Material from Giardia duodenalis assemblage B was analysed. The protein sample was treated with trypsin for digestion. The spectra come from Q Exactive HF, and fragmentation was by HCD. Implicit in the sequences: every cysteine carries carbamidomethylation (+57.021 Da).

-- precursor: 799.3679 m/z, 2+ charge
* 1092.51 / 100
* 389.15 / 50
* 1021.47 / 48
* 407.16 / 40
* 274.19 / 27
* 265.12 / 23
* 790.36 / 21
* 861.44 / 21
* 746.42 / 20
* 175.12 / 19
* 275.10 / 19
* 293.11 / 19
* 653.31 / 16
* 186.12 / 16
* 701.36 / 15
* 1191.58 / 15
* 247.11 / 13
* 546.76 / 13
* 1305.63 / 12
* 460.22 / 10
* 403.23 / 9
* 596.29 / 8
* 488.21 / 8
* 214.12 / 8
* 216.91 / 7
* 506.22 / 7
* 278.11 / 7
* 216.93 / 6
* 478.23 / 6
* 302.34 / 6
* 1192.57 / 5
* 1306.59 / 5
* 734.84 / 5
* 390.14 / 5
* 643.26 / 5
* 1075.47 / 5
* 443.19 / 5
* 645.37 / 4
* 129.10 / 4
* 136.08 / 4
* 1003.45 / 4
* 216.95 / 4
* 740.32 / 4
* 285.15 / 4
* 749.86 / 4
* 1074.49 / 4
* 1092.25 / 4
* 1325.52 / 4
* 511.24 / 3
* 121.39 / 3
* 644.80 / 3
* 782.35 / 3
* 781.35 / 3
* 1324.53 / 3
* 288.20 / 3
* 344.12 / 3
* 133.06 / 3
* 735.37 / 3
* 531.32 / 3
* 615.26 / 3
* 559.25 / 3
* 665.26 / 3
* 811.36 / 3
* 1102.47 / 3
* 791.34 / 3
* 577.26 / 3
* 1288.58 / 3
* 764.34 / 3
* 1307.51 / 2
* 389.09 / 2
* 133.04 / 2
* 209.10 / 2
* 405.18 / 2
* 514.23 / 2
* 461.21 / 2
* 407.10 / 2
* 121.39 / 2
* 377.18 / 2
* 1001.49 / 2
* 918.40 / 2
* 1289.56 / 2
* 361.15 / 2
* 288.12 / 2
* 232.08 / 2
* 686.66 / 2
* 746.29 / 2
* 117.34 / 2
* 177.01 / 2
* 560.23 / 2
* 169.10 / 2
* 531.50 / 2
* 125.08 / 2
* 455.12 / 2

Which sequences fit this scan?
1. EYNVACDTNKEVR	99%

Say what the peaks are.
{"133.04": "imm C(cam)", "136.08": "imm Y", "175.12": "y1", "186.12": "int(NV-CO)", "214.12": "int(NV)", "232.08": "int(AC)", "265.12": "a2", "274.19": "y2", "275.10": "b2-H2O", "278.11": "int(YN)", "285.15": "int(NVA)", "293.11": "b2", "377.18": "int(YNV)", "389.15": "b3-H2O", "403.23": "y3", "407.16": "b3", "478.23": "a4", "488.21": "b4-H2O", "506.22": "b4", "511.24": "y8^2", "531.32": "y4", "546.76": "y9^2", "559.25": "b5-H2O", "577.26": "b5", "596.29": "y10^2", "644.80": "y11-NH3^2", "645.37": "y5", "653.31": "y11^2", "734.84": "y12^2", "746.42": "y6", "790.36": "precursor-H2O^2", "861.44": "y7", "1021.47": "y8", "1074.49": "y9-H2O", "1092.51": "y9", "1191.58": "y10", "1305.63": "y11", "1307.51": "b11-NH3"}

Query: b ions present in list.
b2, b3, b4 and b5.

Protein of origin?
Protein disulfide reductase/ TlpA-like family protein/ FixW (QR46_1281, A0A132NXA2), residues 77 to 89.